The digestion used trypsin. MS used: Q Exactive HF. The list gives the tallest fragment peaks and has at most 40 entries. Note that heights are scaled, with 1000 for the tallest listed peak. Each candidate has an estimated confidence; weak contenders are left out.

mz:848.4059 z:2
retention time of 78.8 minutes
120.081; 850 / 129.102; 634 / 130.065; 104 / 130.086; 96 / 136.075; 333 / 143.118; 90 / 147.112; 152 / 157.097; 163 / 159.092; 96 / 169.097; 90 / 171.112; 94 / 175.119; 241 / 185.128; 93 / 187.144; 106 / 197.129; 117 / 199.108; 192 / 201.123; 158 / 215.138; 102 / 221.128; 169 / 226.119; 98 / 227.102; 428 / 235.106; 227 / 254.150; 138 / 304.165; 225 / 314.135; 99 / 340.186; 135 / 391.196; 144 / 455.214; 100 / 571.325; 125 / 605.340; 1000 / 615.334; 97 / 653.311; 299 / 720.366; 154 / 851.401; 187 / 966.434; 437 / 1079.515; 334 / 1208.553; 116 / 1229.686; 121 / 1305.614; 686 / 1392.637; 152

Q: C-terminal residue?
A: R = arginine.

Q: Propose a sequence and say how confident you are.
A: GVFSPEIDMDPAYVR
Posterior probability: 99%

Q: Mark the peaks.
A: immonium F at 120.081, a2 at 129.102, immonium Y at 136.075, b2 at 157.097, int. PA at 169.097, y1 at 175.119, int. PE-CO at 199.108, int. PE at 227.102, int. FS at 235.106, b3 at 304.165, int. SPE at 314.135, int. PEI at 340.186, b4 at 391.196, int. PEID at 455.214, y5 at 605.340, y11²⁺ at 653.311, y6 at 720.366, y7 at 851.401, y8 at 966.434, y9 at 1079.515, y10 at 1208.553, y11 at 1305.614, y12 at 1392.637

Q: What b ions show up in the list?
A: b2, b3 and b4.